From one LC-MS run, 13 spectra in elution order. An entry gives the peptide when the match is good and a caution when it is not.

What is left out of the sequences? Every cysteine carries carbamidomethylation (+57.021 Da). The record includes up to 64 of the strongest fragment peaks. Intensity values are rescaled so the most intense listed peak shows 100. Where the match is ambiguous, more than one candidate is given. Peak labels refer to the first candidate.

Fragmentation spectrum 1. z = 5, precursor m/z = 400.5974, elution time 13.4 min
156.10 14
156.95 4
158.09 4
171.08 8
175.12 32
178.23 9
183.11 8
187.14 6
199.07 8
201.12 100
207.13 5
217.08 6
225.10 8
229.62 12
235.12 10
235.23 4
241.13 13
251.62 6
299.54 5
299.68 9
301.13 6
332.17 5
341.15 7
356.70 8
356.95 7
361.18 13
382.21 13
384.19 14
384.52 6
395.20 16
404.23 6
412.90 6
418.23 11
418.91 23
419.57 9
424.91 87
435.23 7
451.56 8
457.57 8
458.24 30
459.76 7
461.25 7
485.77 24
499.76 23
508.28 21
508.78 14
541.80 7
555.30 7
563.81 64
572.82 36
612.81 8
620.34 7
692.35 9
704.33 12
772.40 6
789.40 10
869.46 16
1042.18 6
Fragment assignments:
175.12  y1
458.24  y4
395.20  y7 2+
384.19  y10 3+
361.18  y3
229.62  y4 2+
789.40  y7
692.35  y6
199.07  b2-NH3
158.09  y1-NH3
Suggested sequence: QSQQTLYHSHPPHPADR (high, 90%)
Order taken from the database: Q1-Y7, H8-H10, P12-H13, A15-D16

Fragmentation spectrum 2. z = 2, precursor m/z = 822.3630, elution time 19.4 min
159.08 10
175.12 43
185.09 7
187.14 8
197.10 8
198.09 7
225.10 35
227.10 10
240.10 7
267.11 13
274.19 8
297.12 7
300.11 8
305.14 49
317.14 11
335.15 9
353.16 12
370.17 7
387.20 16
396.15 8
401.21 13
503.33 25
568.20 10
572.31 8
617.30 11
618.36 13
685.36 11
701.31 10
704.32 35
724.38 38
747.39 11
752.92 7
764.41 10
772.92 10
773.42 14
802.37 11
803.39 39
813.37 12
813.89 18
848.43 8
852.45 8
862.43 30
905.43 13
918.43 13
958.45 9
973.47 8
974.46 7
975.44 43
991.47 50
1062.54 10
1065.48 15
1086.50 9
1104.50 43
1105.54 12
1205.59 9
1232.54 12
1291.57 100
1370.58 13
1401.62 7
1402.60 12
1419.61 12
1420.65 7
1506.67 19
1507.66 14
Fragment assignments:
1291.57  y11
175.12  y1
225.10  b2
1506.67  y13
387.20  y3
1065.48  y9
353.16  b3
1402.60  y12-NH3
685.36  y6
701.31  y12-H2O 2+
335.15  b3-H2O
848.43  y7
197.10  a2
1401.62  y12-H2O
370.17  y3-NH3
Suggested sequence: HSQPECGYGLQPDR (very high, 99%)
Order taken from the database: P4-E5, C6-G7, G9-Q11, P12-D13

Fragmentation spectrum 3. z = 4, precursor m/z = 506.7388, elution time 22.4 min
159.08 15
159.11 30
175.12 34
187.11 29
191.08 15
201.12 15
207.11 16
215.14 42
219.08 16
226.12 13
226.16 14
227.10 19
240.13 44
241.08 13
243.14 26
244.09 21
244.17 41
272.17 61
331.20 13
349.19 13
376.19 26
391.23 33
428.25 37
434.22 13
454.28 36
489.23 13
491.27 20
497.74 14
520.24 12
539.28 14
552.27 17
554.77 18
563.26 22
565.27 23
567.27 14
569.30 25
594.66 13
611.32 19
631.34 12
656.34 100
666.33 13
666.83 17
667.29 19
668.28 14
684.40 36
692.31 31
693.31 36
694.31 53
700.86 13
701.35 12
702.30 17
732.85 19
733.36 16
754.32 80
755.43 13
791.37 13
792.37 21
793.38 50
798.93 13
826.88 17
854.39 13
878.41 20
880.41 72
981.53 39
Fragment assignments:
215.14  a2
243.14  b2
376.19  y6 2+
732.85  y12 2+
611.32  y10 2+
554.77  y9 2+
666.83  y11-NH3 2+
826.88  y14 2+
702.30  b12-NH3 2+
733.36  y6-H2O
700.86  y12-CH4SO 2+
666.33  y11-H2O 2+
489.23  y8-NH3 2+
Suggested sequence: IEEGMDQINKDM(ox)KEAEK (high, 90%)
Order taken from the database: I1-E2, G4-M5, D6-Q7, N9-D11, M12-K17

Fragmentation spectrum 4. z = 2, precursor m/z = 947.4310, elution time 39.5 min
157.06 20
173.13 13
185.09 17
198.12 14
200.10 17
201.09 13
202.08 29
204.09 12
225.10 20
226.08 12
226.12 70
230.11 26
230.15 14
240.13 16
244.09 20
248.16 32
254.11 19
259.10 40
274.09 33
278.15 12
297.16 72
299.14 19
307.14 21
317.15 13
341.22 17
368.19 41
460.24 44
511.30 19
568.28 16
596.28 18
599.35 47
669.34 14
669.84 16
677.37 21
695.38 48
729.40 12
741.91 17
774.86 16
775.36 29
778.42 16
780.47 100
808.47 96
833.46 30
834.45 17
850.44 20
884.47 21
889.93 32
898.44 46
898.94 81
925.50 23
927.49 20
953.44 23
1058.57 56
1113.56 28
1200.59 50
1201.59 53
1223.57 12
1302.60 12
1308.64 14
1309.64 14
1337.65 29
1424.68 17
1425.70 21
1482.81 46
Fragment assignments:
898.94  prec-H3PO4 2+ iso1
1201.59  y10-H3PO4 iso1
1200.59  y10-H3PO4
898.44  prec-H3PO4 2+
460.24  y4
259.10  b3
248.16  y2
1337.65  y11-H3PO4
775.36  b14-H3PO4 2+ iso1
202.08  b2
1113.56  y9-H3PO4
1425.70  y12-H3PO4 iso1
927.49  y8-H3PO4
596.28  b6
1424.68  y12-H3PO4
669.84  y11-H3PO4 2+ iso1
568.28  a6
774.86  b14-H3PO4 2+
230.15  y2-H2O
669.34  y11-H3PO4 2+
Suggested sequence: SNGLSHSWS(ph)ERIPDTK (high, 95%)
Order taken from the database: S1-N2, L4-H6, S7-I12, P13-D14, T15-K16

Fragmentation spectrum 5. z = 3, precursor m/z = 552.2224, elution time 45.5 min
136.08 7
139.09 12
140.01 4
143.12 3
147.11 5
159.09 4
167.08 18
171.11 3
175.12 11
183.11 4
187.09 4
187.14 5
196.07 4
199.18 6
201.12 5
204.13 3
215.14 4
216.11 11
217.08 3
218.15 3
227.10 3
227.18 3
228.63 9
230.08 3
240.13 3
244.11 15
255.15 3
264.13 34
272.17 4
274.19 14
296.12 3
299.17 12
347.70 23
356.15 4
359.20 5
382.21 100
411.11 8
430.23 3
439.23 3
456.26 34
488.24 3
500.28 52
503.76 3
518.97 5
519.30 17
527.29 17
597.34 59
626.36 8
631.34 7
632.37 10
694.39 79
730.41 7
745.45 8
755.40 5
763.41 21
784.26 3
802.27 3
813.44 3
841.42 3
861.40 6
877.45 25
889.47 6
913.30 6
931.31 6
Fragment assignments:
456.26  y4
527.29  y5
175.12  y1
228.63  y4 2+
626.36  y6
931.31  b8-H3PO4
359.20  y3
755.40  y7
272.17  y2
802.27  b7-H3PO4
255.15  y2-NH3
439.23  y4-NH3
Suggested sequence: EMDMS(ph)PEEVAPSPR (high, 90%)
Order taken from the database: E1-E7

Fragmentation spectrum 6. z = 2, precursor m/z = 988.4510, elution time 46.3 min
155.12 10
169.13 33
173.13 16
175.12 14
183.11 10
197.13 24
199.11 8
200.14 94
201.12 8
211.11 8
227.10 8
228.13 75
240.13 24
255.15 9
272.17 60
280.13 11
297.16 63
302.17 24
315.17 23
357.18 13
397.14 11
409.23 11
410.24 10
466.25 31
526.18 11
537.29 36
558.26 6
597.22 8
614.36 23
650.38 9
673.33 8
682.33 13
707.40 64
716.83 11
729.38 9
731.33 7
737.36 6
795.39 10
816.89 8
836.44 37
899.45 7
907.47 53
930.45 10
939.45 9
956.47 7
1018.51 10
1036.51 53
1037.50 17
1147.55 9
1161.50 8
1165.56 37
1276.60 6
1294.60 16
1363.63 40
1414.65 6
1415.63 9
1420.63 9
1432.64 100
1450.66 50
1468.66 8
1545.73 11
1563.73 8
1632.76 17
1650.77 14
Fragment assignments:
200.14  a2
228.13  b2
707.40  y7
297.16  b3-H2O
272.17  y2
907.47  y9
1036.51  y10
1450.66  y14-H3PO4
1363.63  y13-H3PO4
836.44  y8
1165.56  y11
537.29  y5
466.25  y4
315.17  b3
1294.60  y12
173.13  IS-CO internal
175.12  y1
1650.77  y16-H3PO4
409.23  y3
1018.51  y10-H2O
410.24  b4-H2O
183.11  IS-H2O internal
255.15  y2-NH3
939.45  prec-H3PO4 2+
650.38  y6
1147.55  y11-H2O
201.12  IS internal
211.11  b2-NH3
1563.73  y15-H3PO4
1276.60  y12-H2O
Suggested sequence: NISLSS(ph)EEEAEGLAGHPR (high, 85%); else NISLS(ph)SEEEAEGLAGHPR (very low, 5%)
Order taken from the database: N1-I2, L4-S6

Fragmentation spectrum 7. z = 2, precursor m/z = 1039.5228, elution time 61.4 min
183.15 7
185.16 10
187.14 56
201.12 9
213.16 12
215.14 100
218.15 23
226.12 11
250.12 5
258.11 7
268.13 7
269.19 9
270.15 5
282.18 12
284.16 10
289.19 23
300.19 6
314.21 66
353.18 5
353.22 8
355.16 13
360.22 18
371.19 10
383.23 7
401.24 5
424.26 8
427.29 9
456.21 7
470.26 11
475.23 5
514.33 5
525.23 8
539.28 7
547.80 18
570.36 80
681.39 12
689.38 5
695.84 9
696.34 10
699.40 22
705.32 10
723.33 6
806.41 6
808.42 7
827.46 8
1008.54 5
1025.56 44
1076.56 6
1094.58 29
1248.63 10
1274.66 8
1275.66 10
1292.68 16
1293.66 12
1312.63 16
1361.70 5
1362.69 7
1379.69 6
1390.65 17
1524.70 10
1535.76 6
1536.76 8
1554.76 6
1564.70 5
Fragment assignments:
215.14  b2
570.36  y6
314.21  b3
187.14  a2
1025.56  y10
1094.58  y11-H3PO4
289.19  y3
218.15  y2
699.40  y7
360.22  y4
547.80  y11-H3PO4 2+
1390.65  y13
1292.68  y13-H3PO4
355.16  QEP internal
282.18  PLA internal
213.16  LV internal
696.34  y13 2+ iso1
185.16  LV-CO internal
427.29  b4
201.12  y2-NH3
695.84  y13 2+
353.22  PLAA internal
827.46  y8
424.26  PLAAA internal
258.11  QE internal
456.21  PTQE internal
300.19  VLS internal
1008.54  y10-NH3
514.33  b5
Suggested sequence: TLVLSSSPTS(ph)PTQEPLAAAK (very high, 99%)
Order taken from the database: T1-L2, P8-S10, P11-T12, P15-L16, A19-K20

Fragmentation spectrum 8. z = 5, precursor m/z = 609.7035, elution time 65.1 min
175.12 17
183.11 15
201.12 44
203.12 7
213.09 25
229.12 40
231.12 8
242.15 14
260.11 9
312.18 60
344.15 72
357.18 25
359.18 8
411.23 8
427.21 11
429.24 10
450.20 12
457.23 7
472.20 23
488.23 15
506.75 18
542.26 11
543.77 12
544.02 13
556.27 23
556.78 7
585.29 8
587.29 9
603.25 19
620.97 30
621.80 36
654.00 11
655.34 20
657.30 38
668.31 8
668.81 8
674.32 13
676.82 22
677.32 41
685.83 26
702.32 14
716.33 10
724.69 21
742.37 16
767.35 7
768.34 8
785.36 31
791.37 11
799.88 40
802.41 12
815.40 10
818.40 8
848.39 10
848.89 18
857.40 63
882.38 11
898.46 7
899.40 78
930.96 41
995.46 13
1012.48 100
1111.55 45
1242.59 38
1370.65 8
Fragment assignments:
930.96  y16 2+
620.97  y16 3+
724.69  y19 3+
655.34  b7
175.12  y1
674.32  y6
802.41  b8
542.26  b6
654.00  y17 3+
818.40  y14 2+
Suggested sequence: GGAEVQIFAPDVPQMHVIDHTKGEPSER (high, 90%)
Order taken from the database: G1-Q6, P10-D11, P13-Q14, M15-K22, G23-E27
Probably co-isolated: IDDLQMVLNQTEDHR (3+, m/z 609.63): b2 229.12, y2 312.18, b3 344.15, y3 427.21, b4 457.23, b5 585.29, y5 657.30, b6 716.33, b7 815.40, y7 899.40, y8 1012.48, y9 1111.55, y10 1242.59, y11 1370.65

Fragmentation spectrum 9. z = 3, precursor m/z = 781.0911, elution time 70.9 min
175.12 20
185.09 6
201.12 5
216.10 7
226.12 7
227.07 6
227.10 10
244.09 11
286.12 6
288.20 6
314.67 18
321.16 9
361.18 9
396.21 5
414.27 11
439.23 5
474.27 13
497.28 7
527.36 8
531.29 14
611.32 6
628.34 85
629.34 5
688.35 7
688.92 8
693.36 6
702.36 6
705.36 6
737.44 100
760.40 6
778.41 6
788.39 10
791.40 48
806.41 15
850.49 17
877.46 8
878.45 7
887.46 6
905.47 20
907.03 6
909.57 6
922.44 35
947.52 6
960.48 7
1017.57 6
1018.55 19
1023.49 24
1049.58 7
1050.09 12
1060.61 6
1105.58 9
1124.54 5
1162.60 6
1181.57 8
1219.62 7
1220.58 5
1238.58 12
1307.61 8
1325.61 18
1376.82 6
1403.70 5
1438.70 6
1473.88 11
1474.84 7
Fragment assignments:
737.44  y14 2+
850.49  y16 2+
1050.09  y20 2+ iso1
414.27  y4
244.09  b2
1473.88  y14
527.36  y5
688.92  y13 2+
1049.58  y20 2+
216.10  a2
1376.82  y13
227.07  b2-NH3
286.12  GPM internal
907.03  y17 2+
909.57  y9
Suggested sequence: DQGPMLPEPPKNQSPVVLGPIK (high, 90%)
Order taken from the database: D1-Q2, G3-M5, P7-E8, P10-Q13, S14-V17, G19-K22

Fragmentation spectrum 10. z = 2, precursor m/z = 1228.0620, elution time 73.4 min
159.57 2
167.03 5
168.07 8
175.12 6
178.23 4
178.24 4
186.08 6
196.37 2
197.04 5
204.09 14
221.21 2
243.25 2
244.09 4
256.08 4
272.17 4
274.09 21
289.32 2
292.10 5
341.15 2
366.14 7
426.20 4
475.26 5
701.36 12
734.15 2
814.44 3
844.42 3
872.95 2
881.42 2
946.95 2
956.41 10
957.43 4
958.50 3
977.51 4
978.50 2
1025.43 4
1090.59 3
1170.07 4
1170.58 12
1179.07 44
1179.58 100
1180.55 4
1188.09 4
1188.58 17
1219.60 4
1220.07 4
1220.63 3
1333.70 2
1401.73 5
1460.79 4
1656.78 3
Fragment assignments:
1179.58  prec-H3PO4 2+ iso1
1179.07  prec-H3PO4 2+
701.36  y6
956.41  b9
366.14  b4-H2O
175.12  y1
475.26  y4
1401.73  y12-H3PO4
1025.43  b10-H3PO4
977.51  y8
426.20  PEAQ internal
1656.78  b15-H3PO4
1090.59  y9
814.44  y7
Suggested sequence: (pyro)-QNSATERADS(ph)IEIYIPEAQTR (high, 90%)
Order taken from the database: Q1-D9, S10-E12, P16-E17, A18-T20

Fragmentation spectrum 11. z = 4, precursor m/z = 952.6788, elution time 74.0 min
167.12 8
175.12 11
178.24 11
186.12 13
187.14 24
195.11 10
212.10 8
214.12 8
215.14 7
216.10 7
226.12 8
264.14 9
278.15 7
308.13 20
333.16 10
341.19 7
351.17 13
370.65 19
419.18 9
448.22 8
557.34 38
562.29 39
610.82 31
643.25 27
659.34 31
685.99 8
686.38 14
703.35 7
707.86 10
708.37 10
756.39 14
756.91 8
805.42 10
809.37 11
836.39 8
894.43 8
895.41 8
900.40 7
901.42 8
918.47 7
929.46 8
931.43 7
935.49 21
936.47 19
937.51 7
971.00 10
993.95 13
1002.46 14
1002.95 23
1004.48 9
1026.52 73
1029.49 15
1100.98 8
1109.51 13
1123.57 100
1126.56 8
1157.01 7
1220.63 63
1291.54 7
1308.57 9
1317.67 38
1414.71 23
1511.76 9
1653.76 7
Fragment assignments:
1123.57  y10
1026.52  y9
1220.63  y11
562.29  y10 2+
557.34  y5
1317.67  y12
610.82  y11 2+
659.34  y12 2+
643.25  PPSS(ph)PP internal
187.14  a2
1414.71  y13
686.38  y6
756.39  y14 2+
186.12  y3-H2O 2+
175.12  y1
708.37  y13 2+ iso1
195.11  PP internal
707.86  y13 2+
1308.57  b13-H3PO4
929.46  y8
167.12  PP-CO internal
212.10  PN internal
215.14  b2
1653.76  b16-H3PO4
341.19  b4-H3PO4
703.35  b7-H3PO4
216.10  QS internal
Suggested sequence: TLGS(ph)QSFNTSDSTMLTPPSS(ph)PPPPPPPNEEPATLR (very low, 10%); else TLGSQSFNTSDSTMLT(ph)PPSS(ph)PPPPPPPNEEPATLR (very low, 10%); else TLGSQS(ph)FNTSDSTMLTPPSS(ph)PPPPPPPNEEPATLR (very low, 5%); else TLGS(ph)QSFNTSDSTMLT(ph)PPSSPPPPPPPNEEPATLR (very low, 5%)

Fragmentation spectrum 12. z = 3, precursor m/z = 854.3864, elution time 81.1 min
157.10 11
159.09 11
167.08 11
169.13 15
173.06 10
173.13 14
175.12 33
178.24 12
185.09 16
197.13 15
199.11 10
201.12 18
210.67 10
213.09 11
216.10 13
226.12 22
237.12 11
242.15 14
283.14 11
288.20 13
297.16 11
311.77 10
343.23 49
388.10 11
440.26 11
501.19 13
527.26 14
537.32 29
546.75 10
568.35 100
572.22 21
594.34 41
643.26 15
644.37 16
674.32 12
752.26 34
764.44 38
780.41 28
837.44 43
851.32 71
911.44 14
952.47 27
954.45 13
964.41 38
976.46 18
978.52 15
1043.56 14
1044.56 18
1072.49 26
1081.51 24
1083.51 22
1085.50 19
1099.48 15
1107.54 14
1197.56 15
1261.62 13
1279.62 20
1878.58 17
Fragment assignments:
568.35  y6
851.32  b7
343.23  y3
837.44  y9
964.41  b8
752.26  b6
780.41  y8
952.47  y10
1083.51  y11
226.12  PGA internal
185.09  a2
213.09  b2
Suggested sequence: DPCSYEVLQASDIMDGPDPGAPVK (high, 90%)
Order taken from the database: D1-P2, C3-E6, Q9-I13, P17-D18, P19-A21, P22-K24

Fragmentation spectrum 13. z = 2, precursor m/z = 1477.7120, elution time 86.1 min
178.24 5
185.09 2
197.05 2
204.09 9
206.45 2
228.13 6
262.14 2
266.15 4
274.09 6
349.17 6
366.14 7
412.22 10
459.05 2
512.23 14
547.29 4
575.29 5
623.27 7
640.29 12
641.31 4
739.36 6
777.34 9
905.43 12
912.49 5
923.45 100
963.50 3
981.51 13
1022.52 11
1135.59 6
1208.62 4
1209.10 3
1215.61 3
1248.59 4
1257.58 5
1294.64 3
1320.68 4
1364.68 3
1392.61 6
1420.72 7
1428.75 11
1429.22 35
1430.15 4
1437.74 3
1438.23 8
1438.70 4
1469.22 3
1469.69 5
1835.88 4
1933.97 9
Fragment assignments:
923.45  y8
512.23  y4
981.51  b10-H3PO4
905.43  y8-H2O
640.29  y5
1022.52  y9
412.22  PSVQ internal
623.27  y5-NH3
349.17  y3
739.36  y6
1135.59  y10
228.13  b2
1392.61  b13
912.49  b9
1248.59  y23-NH3 2+
1320.68  y12
1294.64  b13-H3PO4
262.14  y2
185.09  PS internal
Suggested sequence: VQVDGSIGRS(ph)PTDEIANLVPSVQYSDK (high, 95%)
Order taken from the database: V1-Q2, V3-R9, S10-D13, E14-I15, A16-N17, P20-S21, D26-K27

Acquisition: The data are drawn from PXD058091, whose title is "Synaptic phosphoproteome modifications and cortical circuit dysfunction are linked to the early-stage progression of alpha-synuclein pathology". Source organism: Mus musculus. Enzymatic digestion was performed using trypsin. Data were collected with HCD fragmentation on Orbitrap Fusion Lumos.